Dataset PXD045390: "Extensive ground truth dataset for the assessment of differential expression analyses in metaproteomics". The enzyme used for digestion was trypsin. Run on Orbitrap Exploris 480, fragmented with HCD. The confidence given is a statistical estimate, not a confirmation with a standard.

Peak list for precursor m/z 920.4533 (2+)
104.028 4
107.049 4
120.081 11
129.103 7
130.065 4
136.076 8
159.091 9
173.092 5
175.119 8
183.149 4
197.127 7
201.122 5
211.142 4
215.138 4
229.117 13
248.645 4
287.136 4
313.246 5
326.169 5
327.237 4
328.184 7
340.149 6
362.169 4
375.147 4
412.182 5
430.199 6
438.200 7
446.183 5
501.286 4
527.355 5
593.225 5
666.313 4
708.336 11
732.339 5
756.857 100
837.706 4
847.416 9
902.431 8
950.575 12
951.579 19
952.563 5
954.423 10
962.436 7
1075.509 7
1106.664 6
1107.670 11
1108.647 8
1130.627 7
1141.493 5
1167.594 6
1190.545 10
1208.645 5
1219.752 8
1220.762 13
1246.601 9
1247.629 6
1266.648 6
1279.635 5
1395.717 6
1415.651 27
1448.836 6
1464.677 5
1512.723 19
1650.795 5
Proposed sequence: LDVPPQDIDSFFSGFR
Confidence: 99%
Theoretical neutral mass: 1838.8839 Da
Mass error: +4.4 ppm
Bond coverage: 8 of 15
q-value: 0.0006
Peak assignments: imm. F at 120.081, y1 at 175.119, internal VP at 197.127, a2 at 201.122, b2 at 229.117, b3 at 328.184, internal PPQD at 438.200, internal PPQDID at 666.313, y12^2+ at 708.336, y13^2+ at 756.857, y7 at 847.416, y8 at 962.436, y9 at 1075.509, y10 at 1190.545, y12 at 1415.651, y13 at 1512.723